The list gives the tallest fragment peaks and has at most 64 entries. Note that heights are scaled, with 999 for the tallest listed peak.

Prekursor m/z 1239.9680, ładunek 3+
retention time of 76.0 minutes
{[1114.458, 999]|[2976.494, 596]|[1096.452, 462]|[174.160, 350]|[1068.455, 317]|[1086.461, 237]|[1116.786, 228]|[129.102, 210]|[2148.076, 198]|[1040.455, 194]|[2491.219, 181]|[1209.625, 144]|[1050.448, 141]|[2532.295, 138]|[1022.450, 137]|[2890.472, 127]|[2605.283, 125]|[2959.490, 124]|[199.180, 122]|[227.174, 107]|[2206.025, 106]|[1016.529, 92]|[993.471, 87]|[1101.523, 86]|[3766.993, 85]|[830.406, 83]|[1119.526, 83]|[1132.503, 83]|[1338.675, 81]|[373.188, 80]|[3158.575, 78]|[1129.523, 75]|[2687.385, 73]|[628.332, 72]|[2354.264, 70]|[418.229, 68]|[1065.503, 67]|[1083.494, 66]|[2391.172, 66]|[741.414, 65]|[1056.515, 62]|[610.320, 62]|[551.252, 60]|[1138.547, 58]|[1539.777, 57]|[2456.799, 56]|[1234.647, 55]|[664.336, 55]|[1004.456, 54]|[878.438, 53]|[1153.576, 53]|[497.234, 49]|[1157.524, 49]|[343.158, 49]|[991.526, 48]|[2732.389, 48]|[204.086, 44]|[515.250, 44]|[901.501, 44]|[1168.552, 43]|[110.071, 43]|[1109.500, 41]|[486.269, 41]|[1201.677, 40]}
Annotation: 418.229 y4, 901.501 y8, 1016.529 y9 +D, 1153.576 y10 +H, 1338.675 y12 +QG, 2148.076 y19, 2391.172 y21 +NE, 2605.283 y23 +LT, 1539.777 y27++, 227.174 b2 +LI, 741.414 b8, 129.102 y1-H2O, 2959.490 y26-H2O, 2491.219 b23-NH3, 199.180 a2, 110.071 imm. H
Hits:
- LILGGDATPFQLTNEPLDLEEIQGHDLQEIAEAK [90%]
PTMs: none
Elemental formula: C164H261N41O57
Mass error: +1.0 ppm
Matched intensity: 21%
Cleavages seen: 11 of 33
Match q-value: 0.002
Observed mass: 3716.882 Da

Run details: Proteins were subjected to digestion with trypsin.